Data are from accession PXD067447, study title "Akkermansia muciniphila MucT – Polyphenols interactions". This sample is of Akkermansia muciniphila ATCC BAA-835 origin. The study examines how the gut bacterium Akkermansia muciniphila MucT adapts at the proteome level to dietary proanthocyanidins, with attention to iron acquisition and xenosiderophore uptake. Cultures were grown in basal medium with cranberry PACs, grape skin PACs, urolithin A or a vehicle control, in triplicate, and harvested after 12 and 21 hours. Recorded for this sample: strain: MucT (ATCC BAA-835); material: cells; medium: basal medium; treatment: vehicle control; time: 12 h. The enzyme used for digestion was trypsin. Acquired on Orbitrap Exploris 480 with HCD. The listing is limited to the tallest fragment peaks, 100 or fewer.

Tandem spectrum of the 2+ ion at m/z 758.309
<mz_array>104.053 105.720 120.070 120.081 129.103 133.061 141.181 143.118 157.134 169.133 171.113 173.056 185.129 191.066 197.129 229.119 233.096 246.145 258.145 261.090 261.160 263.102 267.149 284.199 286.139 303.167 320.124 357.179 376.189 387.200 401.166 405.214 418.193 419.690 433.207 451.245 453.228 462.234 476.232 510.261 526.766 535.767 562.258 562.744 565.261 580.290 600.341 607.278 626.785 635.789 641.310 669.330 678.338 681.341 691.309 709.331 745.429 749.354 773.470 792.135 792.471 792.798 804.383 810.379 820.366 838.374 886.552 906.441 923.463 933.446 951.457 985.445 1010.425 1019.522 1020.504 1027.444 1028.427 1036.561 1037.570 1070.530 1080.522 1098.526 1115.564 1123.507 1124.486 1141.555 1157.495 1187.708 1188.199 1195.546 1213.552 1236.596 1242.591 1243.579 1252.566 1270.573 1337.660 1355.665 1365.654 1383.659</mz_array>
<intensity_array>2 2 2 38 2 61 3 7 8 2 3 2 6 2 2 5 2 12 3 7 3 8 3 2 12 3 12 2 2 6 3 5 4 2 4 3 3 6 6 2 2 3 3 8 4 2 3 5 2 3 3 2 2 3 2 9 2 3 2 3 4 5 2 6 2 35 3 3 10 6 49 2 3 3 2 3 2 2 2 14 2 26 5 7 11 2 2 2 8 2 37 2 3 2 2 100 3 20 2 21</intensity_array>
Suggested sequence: MEMPGSDEWFMR
Match confidence: 0.90
PTMs: none; Elemental formula: C65H94N16O20S3; Theoretical neutral mass: 1514.5992 Da; Matched intensity: 10%; Source protein: tRNA-specific adenosine deaminase (tadA, B2UR34); Location: 7-18; Precursor neutral mass: 1514.603 Da; Order not fixed by the main ion series: M1-E2, G5-W9, F10-R12
Fragment ions:
m/z 104.053: imm(M)
m/z 120.081: imm(F)
m/z 233.096: a2
m/z 261.090: b2
m/z 453.228: y3
m/z 562.744: y9++
m/z 1027.444: y8
m/z 1124.486: y9
Probable co-eluting peptide: FFREEELFDGLN, charge 2, m/z 758.36; its peaks: y1 133.061, y2 246.145, y3 303.167, y4 418.193, b3 451.245, y5 565.261, b4 580.290, b5 709.331, b6 838.374, b7 951.457, b8 1098.526, b9 1213.552, b10 1270.573, b11 1383.659